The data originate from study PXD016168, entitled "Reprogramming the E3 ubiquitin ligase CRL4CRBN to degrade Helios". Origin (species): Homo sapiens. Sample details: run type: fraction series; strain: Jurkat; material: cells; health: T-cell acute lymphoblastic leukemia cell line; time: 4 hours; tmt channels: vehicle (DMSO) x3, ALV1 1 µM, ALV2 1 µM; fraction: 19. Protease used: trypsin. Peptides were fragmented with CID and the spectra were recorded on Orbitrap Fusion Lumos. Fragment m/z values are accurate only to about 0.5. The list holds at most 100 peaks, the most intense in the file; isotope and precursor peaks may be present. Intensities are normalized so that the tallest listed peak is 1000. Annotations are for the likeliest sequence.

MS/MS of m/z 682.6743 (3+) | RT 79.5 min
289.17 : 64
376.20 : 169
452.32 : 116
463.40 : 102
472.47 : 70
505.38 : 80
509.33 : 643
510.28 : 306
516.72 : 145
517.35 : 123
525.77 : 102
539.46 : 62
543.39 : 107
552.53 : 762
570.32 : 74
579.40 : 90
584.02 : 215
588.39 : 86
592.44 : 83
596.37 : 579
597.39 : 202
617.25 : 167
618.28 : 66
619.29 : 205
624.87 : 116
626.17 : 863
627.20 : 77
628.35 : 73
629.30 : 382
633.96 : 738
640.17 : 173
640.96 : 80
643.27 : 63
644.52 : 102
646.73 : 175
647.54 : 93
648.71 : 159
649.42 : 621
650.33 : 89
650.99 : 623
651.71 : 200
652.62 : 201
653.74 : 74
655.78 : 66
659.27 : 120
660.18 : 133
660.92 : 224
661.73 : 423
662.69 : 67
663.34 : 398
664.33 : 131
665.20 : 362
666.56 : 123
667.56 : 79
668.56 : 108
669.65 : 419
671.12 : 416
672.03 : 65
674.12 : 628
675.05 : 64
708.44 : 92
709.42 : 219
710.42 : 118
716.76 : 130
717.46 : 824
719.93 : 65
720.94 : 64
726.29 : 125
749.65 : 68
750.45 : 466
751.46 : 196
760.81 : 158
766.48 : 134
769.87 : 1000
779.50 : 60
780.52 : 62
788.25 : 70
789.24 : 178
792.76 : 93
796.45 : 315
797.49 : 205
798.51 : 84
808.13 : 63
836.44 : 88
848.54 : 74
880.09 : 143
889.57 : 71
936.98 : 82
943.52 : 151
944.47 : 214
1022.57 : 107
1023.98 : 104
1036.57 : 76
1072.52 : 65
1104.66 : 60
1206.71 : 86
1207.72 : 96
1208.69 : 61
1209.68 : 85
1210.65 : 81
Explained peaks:
289.17  y2 +NR
452.32  y3 +Y
509.33  y4 +G
596.37  y5 +S
709.42  y6 +L
796.45  y7 +S
943.52  y8 +F
472.47  y8^2
505.38  b3 +(+229.16)-SST
592.44  b4 +S
663.34  b5 +A
750.45  b6 +S
516.72  b9^2 +PQG
552.53  b10^2 +A
626.17  b11^2 +F
669.65  b12^2 +S
769.87  b14^2 +LS
779.50  y7-NH3
543.39  b10-H2O^2
597.39  y5+i
664.33  b5+i
710.42  y6+i
751.46  b6+i
797.49  y7+i
Best match: (+229.16)-SSTSASPQGAFSLSGYNR - 90%
Modified residues: a TMT 6/10/11-plex tag on the N-terminus
Theoretical neutral mass: 2045.0017 Da
Intensity explained: 37%
Bond coverage: 12 of 17
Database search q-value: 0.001
Organism: Homo sapiens
Measured neutral mass: 2045.001 Da